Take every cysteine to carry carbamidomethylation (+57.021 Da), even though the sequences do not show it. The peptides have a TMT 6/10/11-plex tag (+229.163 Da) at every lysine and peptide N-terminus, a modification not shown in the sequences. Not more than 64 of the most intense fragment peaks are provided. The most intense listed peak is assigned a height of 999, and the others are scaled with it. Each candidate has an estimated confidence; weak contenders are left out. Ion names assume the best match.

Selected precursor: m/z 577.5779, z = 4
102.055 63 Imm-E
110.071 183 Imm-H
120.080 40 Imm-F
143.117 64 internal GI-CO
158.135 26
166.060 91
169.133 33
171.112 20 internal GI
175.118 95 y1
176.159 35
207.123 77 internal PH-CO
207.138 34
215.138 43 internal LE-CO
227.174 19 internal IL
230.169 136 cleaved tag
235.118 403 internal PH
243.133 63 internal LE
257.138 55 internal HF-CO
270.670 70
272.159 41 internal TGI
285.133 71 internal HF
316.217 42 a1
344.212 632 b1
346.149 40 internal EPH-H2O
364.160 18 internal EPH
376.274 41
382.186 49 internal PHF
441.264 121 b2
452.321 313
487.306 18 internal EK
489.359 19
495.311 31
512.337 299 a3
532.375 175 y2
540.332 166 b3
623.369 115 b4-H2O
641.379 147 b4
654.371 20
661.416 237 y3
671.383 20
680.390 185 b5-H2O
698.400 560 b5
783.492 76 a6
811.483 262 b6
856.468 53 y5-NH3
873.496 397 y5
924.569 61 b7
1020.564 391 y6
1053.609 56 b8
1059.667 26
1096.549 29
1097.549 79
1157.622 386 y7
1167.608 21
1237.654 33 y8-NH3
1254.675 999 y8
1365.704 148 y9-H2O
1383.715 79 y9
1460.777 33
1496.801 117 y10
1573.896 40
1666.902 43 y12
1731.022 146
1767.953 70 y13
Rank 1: NPVTGILEPHFPDEKR - 0.99
Precursor mass error: +1.6 ppm
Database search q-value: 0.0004
Source protein: Anoctamin (NEMVEDRAFT_v1g79192, A7REV0)
Protein positions: 363-378
Taxon: Nematostella vectensis
Measured neutral mass: 2306.282 Da

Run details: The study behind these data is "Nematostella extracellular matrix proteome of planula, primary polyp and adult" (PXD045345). The origin of the sample is Nematostella vectensis. The enzyme used for digestion was trypsin. Mass spectrometer: Q Exactive.